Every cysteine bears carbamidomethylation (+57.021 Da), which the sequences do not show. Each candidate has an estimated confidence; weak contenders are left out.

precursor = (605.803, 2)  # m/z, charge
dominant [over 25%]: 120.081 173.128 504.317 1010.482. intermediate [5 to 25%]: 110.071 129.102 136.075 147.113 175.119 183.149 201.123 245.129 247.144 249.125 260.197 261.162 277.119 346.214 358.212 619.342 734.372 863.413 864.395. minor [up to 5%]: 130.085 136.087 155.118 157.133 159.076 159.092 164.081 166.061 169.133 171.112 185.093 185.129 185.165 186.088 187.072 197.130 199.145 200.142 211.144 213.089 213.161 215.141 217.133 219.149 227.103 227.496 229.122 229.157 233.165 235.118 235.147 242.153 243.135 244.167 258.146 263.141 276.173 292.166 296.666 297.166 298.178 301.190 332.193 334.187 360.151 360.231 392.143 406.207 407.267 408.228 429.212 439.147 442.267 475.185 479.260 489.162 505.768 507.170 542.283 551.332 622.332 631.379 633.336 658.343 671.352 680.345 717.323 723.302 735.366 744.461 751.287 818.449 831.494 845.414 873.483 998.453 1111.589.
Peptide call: TVFEDDPFLK
Reliability: 99%
Chemical formula: C57H83N11O18 | Monoisotopic mass: 1209.5918 Da | Share of listed intensity explained: 62% | Taxon: Bos taurus | Observed mass: 1209.591 Da | Order taken from the database: T1-V2
Annotation:
* 147.113 = y1
* 260.197 = y2
* 407.267 = y3
* 504.317 = y4
* 619.342 = y5
* 734.372 = y6
* 863.413 = y7
* 1010.482 = y8
* 201.123 = b2
* 129.102 = y1-H2O
* 130.085 = y1-NH3
* 173.128 = a2
* 185.093 = int. DP-CO
* 213.089 = int. DP
* 217.133 = int. PF-CO
* 219.149 = int. VF-CO
* 233.165 = int. FL-CO
* 245.129 = int. PF
* 247.144 = int. VF
* 249.125 = int. FE-CO
* 261.162 = int. FL
* 277.119 = int. FE
* 358.212 = int. PFL
* 392.143 = int. FED
* 475.185 = int. DDPF
* 507.170 = int. FEDD
* 120.081 = immonium F

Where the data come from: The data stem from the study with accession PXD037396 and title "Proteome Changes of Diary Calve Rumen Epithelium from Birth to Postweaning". Material from Bos taurus was analysed. The study follows how the rumen epithelium of dairy calves changes in protein make-up from birth to after weaning. Male Holstein calves were sampled at day 0, 30, 60 and 90 of age, five per age. Their rumen epithelium was profiled by label-free shotgun proteomics. Recorded for this sample: strain: Holstein; material: rumen epithelium. Digested with trypsin. Precursors were fragmented using HCD; instrument: Q Exactive HF.